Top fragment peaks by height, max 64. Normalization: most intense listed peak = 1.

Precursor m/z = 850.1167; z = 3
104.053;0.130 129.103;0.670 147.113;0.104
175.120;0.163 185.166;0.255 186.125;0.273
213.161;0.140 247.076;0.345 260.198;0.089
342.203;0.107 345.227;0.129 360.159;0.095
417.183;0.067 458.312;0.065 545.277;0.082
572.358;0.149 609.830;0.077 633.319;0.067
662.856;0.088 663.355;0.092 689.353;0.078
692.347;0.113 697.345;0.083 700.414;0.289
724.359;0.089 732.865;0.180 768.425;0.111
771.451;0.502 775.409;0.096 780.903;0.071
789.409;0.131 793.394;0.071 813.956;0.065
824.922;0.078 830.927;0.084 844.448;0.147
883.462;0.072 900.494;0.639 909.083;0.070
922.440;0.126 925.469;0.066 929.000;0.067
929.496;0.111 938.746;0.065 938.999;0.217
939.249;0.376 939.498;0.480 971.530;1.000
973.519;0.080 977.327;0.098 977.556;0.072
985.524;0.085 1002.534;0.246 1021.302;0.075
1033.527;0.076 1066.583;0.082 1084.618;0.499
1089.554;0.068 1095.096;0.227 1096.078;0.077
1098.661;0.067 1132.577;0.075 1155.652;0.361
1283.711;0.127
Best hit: MDIGKFTEKSQQALAEAQNIAVR, probability 0.99
Chemical formula: C109H182N32O36S
Theoretical neutral mass: 2547.3115 Da
Error: +6.6 ppm
Matched intensity: 63%
Backbone bonds with an ion: 18 of 22
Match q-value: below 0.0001
Stretches of unproven order: M1-D2, K9-Q11, A21-V22
Ion assignments:
m/z 175.12: y1
m/z 345.23: y3
m/z 458.31: y4
m/z 572.36: y5
m/z 700.41: y6
m/z 771.45: y7
m/z 900.49: y8
m/z 971.53: y9
m/z 1084.62: y10
m/z 1155.65: y11
m/z 1283.71: y12
m/z 813.96: y15^2
m/z 929.00: y17^2
m/z 1002.53: y18^2
m/z 1066.58: y19^2
m/z 1095.10: y20^2
m/z 247.08: b2
m/z 360.16: b3
m/z 417.18: b4
m/z 545.28: b5
m/z 692.35: b6
m/z 793.39: b7
m/z 922.44: b8
m/z 633.32: b11^2
m/z 697.35: b12^2
m/z 732.87: b13^2
m/z 789.41: b14^2
m/z 824.92: b15^2
m/z 883.46: y8-NH3
m/z 724.36: b13-NH3^2
m/z 844.45: precursor-NH3^3
m/z 186.13: internal-GK
m/z 104.05: imm M
m/z 929.50: y17^2+i

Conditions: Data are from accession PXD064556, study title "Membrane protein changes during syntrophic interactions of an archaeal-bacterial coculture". The study's record names Nitratidesulfovibrio vulgaris str. Hildenborough and Methanococcus maripaludis S2. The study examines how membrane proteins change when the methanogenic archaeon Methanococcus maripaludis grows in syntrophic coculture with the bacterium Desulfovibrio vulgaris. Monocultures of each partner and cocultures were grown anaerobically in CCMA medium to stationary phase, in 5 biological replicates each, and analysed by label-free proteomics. The sample: material: whole cells; medium: CCMA medium, anaerobic, 37 °C; time: stationary phase. Protease for the digest: trypsin. The instrument in this experiment was Orbitrap Exploris 480; ions were fragmented by HCD.